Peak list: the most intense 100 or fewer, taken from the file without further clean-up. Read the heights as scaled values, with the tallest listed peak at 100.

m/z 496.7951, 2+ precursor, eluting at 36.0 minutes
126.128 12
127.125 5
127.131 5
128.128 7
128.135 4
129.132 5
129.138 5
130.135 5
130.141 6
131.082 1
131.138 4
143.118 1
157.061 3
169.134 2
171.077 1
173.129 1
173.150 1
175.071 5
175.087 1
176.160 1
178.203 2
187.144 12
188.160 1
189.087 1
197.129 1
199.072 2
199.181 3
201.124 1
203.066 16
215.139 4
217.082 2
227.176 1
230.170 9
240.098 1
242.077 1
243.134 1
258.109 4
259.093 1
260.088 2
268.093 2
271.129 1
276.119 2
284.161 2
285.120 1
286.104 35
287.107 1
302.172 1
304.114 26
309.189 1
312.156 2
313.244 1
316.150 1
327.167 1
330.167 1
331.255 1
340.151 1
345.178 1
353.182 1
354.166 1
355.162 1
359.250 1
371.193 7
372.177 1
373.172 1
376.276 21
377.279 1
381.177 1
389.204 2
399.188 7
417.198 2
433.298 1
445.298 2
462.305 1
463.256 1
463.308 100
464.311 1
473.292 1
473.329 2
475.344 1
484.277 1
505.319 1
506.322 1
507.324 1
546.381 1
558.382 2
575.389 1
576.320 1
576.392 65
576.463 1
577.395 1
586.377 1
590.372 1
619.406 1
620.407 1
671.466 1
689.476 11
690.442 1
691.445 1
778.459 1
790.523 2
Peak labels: 376.276 is y1 +K[+229.1629] | 463.308 is y2 +S | 576.392 is y3 +I | 689.476 is y4 +L | 790.523 is y5 +T | 203.066 is b2 +SD | 304.114 is b3 +T | 417.198 is b4 +L | 359.250 is y1-NH3 | 445.298 is y2-H2O | 558.382 is y3-H2O | 671.466 is y4-H2O | 286.104 is b3-H2O | 399.188 is b4-H2O | 175.071 is a2 | 276.119 is a3 | 389.204 is a4 | 173.129 is int. IS-CO | 187.144 is int. TL-CO | 189.087 is int. DT-CO | 197.129 is int. TL-H2O | 199.072 is int. DT-H2O | 199.181 is int. LI-CO | 201.124 is int. IS | 215.139 is int. TL | 217.082 is int. DT | 227.176 is int. LI | 312.156 is int. DTL-H2O | 330.167 is int. DTL | 230.170 is cleaved tag | 126.128 is reporter | 127.125 is reporter | 127.131 is reporter | 128.128 is reporter | 128.135 is reporter | 129.132 is reporter | 129.138 is reporter | 130.135 is reporter | 130.141 is reporter | 131.138 is reporter | 287.107 is b3-H2O isotope | 377.279 is y1 isotope | 464.311 is y2 isotope | 577.395 is y3 isotope
Shortlist:
1) SDTLISK[+229.1629]: 99%
Mods: a TMT 6/10/11-plex tag on K7
Chemical formula: C40[13C]4H78N9[15N]O15
Mass error: +0.4 ppm
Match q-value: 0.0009
Protein's organism: Mus musculus
Measured neutral mass: 991.576 Da
Order not fixed by the main ion series: S1-D2

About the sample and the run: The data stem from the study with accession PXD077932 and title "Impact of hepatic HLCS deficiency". Sample from Mus musculus. Study of how liver-specific loss of the biotin ligase Hlcs, which removes all biotin-dependent carboxylation, changes the liver proteome. Livers of 24 h fasted Hlcs floxed mice injected with eGFP (control) or iCre virus were pooled in one TMT 10-plex set and fractionated into 24 fractions. Experimental condition: run type: fraction series; material: liver; genotype: Hlcs floxed; time: 24 h fasted; tmt mix: eGFP-injected control and iCre-injected Hlcs liver knockout; fraction: 21. Peptides were generated by digestion with trypsin. Which instrument and fragmentation? Orbitrap Fusion Lumos and HCD.